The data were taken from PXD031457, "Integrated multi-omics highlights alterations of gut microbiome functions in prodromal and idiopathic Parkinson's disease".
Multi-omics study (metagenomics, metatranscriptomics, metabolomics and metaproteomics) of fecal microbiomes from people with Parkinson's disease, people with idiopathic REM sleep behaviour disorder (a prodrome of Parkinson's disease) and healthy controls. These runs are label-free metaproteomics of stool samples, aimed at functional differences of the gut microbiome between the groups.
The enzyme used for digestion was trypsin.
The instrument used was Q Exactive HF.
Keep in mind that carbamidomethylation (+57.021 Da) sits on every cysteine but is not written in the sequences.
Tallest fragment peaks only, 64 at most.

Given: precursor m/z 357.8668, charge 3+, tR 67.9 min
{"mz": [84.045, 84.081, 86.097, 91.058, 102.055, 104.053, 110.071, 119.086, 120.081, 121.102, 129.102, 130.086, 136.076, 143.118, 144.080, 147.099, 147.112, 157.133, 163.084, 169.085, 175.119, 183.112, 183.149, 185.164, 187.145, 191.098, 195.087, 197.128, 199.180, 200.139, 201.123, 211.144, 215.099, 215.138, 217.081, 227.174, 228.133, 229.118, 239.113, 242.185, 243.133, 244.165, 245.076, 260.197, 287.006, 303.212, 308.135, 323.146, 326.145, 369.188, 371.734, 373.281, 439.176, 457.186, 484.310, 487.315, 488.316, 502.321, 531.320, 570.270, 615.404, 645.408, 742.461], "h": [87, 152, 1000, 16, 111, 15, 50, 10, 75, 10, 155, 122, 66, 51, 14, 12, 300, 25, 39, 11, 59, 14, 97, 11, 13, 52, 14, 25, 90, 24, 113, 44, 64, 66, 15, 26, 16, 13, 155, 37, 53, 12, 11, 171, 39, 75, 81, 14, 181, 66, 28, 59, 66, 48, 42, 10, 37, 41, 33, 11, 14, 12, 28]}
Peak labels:
- 147.112: y1+
- 260.197: y2+
- 373.281: y3+
- 187.145: y3++
- 502.321: y4+
- 615.404: y5+
- 239.113: b2+
- 326.145: b3+
- 457.186: b4+
- 570.270: b5+
- 129.102: y1-H2O+
- 130.086: y1-NH3+
- 242.185: y2-H2O+
- 484.310: y4-H2O+
- 308.135: b3-H2O+
- 439.176: b4-H2O+
- 199.180: internal IL-CO
- 215.138: internal LE-CO
- 227.174: internal IL
- 243.133: internal LE
- 84.045: imm E-H2O
- 84.081: imm K-NH3
- 86.097: imm L/I
- 102.055: imm E
- 104.053: imm M
- 110.071: imm H
Top hit: THSMLEILK
Est. probability: 99%
Modified residues: none | Molecular formula: C47H82N12O14S | Precursor mass error: -0.8 ppm | Share of listed intensity explained: 71% | Bonds covered: 7 of 8 | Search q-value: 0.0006 | Observed mass: 1070.579 Da | Order not shown by the fragments: T1-H2